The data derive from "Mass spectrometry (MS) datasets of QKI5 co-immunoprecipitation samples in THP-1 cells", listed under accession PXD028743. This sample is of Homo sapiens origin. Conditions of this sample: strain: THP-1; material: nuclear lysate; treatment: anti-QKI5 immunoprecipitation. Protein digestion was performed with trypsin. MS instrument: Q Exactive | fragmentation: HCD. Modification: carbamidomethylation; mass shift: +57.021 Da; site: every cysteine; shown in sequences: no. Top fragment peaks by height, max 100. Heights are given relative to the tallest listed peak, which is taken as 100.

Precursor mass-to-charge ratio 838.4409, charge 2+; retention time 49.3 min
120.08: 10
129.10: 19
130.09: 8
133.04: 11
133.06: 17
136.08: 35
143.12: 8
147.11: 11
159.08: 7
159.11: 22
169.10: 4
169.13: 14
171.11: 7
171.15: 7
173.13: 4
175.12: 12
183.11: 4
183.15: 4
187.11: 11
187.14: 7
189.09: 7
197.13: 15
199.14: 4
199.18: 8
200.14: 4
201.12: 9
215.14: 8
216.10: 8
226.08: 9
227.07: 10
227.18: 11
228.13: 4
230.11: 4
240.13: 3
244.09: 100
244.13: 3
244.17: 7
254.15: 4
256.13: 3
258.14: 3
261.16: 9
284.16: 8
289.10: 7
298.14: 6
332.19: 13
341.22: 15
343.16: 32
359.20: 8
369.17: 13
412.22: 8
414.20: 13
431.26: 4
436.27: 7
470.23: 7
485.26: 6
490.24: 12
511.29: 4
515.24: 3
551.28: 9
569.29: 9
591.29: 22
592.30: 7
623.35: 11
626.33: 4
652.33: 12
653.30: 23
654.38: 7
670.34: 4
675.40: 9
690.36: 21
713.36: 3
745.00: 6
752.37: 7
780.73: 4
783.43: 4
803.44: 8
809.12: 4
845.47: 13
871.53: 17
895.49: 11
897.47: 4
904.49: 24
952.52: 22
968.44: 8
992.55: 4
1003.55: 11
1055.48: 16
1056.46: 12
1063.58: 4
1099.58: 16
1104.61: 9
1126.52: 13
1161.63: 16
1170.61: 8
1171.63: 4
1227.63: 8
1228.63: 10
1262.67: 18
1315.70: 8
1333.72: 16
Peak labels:
y1: 147.11
y2: 261.16
y3: 332.19
y4: 431.26
y5: 591.29
y6: 690.36
y7: 803.44
y8: 904.49
y9: 1003.55
y10: 1104.61
y11: 1161.63
y12: 1262.67
y13: 1333.72
b2: 244.09
b3: 343.16
b4: 414.20
b5: 515.24
y1-H2O: 129.10
y1-NH3: 130.09
y2-NH3: 244.13
y13-H2O: 1315.70
b2-H2O: 226.08
b2-NH3: 227.07
a2: 216.10
internal ATG: 230.11
internal GTV-H2O: 240.13
internal GTV: 258.14
immonium C(cam): 133.04
Proposed peptide: DQVATGTVTIVCVANK (confidence 0.99)
Mods: only the fixed ones | Formula: C70H122N20O25S | Intensity explained: 39% | Bonds covered: 14 of 15 | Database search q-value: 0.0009 | Precursor neutral mass: 1674.867 Da | Stretches of unproven order: D1-Q2